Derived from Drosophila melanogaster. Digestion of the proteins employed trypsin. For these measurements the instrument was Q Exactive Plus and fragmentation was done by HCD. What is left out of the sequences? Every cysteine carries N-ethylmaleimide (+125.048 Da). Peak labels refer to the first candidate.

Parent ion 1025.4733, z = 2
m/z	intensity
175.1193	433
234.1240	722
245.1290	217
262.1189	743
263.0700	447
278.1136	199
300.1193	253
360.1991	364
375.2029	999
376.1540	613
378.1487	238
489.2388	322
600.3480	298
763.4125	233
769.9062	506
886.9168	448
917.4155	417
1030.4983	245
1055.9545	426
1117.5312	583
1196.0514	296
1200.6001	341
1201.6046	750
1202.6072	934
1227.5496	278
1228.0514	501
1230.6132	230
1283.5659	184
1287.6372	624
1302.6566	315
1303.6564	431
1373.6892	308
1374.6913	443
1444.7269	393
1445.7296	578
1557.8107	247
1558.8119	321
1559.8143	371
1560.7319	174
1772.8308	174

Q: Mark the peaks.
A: [(175.1193, "y1 +R"), (360.1991, "y3 +GQ"), (917.4155, "y7"), (1030.4983, "y8 +I"), (1117.5312, "y9 +S"), (1230.6132, "y10 +L"), (1287.6372, "y11 +G"), (1772.8308, "y15"), (886.9168, "y15(2+)"), (278.1136, "b2 +YN"), (300.1193, "int(PDS)")]

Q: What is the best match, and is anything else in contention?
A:
1. YNPDSWGLSICTIDGQR | confident

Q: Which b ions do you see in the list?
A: b2.

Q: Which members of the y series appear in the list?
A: y1, y3, y7, y8, y9, y10, y11 and y15.

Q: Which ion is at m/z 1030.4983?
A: Ion: y8. m/z: 1030.4983. Corresponds to the last 8 residues (ICTIDGQR), charge 1+.

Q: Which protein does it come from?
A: glutaminase (Gls, Q1RL13), residues 235 to 251 (other genes whose proteins hold it: 1).